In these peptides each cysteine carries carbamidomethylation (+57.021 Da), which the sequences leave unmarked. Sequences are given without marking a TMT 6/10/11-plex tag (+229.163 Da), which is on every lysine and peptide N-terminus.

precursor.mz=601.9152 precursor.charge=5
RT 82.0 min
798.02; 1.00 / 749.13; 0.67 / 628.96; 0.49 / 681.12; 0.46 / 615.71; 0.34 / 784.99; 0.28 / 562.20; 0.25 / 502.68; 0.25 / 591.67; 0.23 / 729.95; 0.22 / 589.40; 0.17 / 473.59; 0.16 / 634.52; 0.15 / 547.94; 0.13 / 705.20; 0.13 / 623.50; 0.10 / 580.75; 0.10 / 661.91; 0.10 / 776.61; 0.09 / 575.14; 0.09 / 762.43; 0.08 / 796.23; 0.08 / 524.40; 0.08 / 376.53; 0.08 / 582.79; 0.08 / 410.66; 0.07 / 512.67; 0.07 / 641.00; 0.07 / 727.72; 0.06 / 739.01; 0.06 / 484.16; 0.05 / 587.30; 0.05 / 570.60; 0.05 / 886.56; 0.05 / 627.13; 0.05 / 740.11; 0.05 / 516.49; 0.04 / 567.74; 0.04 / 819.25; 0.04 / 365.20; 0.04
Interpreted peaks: 376.53 is y1 +K | 473.59 is y2 +P | 628.96 is y15(3+) | 661.91 is y16(3+) +V | 681.12 is y17(3+) +G | 729.95 is y18(3+) +M(+15.99) | 749.13 is y19(3+) +G | 798.02 is y20(3+) +F | 502.68 is b3 +SNA | 615.71 is b4 +I
Candidate peptides: {"SNAIFGM(+15.99)GVLAEHGGHPAQEHFPK": "99%"}
Modifications: oxidation on M7 | Chemical formula: C129[13C]8H207N35[15N]2O37S | Calculated mass: 3004.5383 Da | Mass error: +0.4 ppm | Bonds covered: 9 of 23 | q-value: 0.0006 | Measured neutral mass: 3004.540 Da | Residues the ladder does not order: S1-A3, L10-F22

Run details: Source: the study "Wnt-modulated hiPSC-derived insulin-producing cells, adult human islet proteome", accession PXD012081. Organism: Homo sapiens. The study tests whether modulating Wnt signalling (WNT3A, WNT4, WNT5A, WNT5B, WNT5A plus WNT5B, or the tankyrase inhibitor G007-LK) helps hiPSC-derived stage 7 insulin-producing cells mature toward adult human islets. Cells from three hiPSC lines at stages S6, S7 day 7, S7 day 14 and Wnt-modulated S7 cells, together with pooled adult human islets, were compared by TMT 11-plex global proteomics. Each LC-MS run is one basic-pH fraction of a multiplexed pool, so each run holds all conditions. Recorded for this sample: run type: fraction series; material: hiPSC-derived pancreatic endocrine cells and adult pancreatic islets (mixed in TMT pool); extract: basic pH reversed-phase peptide fraction. Proteins were digested with trypsin. The instrument was Orbitrap Fusion, and the fragmentation method was CID. Fragment masses are of low resolution, good to about 0.5 m/z.